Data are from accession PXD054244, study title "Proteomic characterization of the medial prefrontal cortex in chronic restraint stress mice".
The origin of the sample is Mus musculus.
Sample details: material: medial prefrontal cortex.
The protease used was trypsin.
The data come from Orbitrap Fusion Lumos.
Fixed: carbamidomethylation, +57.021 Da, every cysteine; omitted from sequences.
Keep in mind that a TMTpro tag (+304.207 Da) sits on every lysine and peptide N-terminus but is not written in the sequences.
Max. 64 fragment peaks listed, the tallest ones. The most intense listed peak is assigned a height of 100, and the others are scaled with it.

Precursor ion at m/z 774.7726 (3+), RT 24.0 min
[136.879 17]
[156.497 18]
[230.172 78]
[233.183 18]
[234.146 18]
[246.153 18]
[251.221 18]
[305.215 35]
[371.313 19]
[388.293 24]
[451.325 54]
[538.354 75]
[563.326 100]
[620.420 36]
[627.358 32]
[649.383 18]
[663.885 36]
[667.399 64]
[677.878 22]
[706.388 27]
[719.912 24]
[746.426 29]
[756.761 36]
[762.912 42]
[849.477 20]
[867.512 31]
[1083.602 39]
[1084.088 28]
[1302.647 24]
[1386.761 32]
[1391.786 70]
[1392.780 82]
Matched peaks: cleaved tag (305.215), y(1) (451.325), y(2) (538.354), b(5)(2+) (563.326), b(6)(2+) (627.358), y(3)-H2O (649.383), y(3) (667.399), b(7)(2+) (677.878), b(9)-H2O(2+) (762.912), y(5) (867.512)
Top candidate: KEGSDQTTSIESK (0.99)
Mods: only the fixed ones | Elemental formula: C80[13C]21H171N19[15N]6O35 | Calculated mass: 2321.2896 Da | Precursor mass error: +2.7 ppm | Explained intensity: 40% | Cleavages seen: 7 of 12